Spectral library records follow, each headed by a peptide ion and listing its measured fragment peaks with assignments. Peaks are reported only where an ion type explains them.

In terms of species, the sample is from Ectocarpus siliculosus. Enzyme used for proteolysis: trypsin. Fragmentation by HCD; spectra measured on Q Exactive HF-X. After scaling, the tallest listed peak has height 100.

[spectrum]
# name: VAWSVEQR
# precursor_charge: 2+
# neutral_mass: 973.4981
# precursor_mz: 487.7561
Peak,ProductMz,I(rel),assignment
1,72.082,100,V immonium
2,143.118,86,a2
3,159.092,77,W immonium
4,171.113,44,b2
5,175.119,57,y1
6,303.178,18,y2
7,394.191,18,y6-17^2+
8,432.221,13,y3
9,531.287,18,y4
10,618.321,57,y5
11,804.403,25,y6
12,875.434,8,y7
How sure: 0.99

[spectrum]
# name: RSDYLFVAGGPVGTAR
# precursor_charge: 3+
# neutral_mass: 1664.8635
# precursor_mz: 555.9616
Peak,ProductMz,I(rel),assignment
1,120.081,75,F immonium
2,136.076,10,Y immonium
3,155.081,8,int(GP)
4,171.113,8,int(VA)
5,175.119,13,y1
6,300.677,27,y6^2+
7,329.187,8,y7^2+
8,359.166,12,b3
9,391.695,6,b6^2+
10,404.226,37,y4
11,503.295,15,y5
12,522.229,17,b4
13,600.346,31,y6
14,607.320,10,a5
15,635.314,62,b5
16,657.367,20,y7
17,714.389,83,y8
18,754.389,19,a6
19,782.383,100,b6
20,785.425,69,y9
21,853.459,14,a7
22,881.452,26,b7
23,884.492,12,y10
How sure: 0.99

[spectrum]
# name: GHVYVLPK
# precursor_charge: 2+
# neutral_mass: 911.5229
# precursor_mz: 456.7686
Peak,ProductMz,I(rel),assignment
1,70.066,20,P immonium
2,72.081,5,V immonium
3,84.081,21,K-17 immonium
4,86.097,19,L/I immonium
5,101.108,6,K immonium
6,110.072,9,H immonium
7,129.103,28,y1-18
8,130.087,6,y1-17
9,136.076,6,Y immonium
10,147.113,17,y1
11,167.093,20,a2
12,195.088,69,b2
13,226.155,16,y2-18
14,244.166,100,y2
15,263.139,11,int(VY)
16,294.156,24,b3
17,357.250,6,y3
18,362.208,11,int(VYV)
19,428.262,4,y7^2+
20,528.292,4,a5
21,556.289,15,b5
22,619.382,6,y5
23,669.369,6,b6
24,718.451,7,y6
How sure: 0.99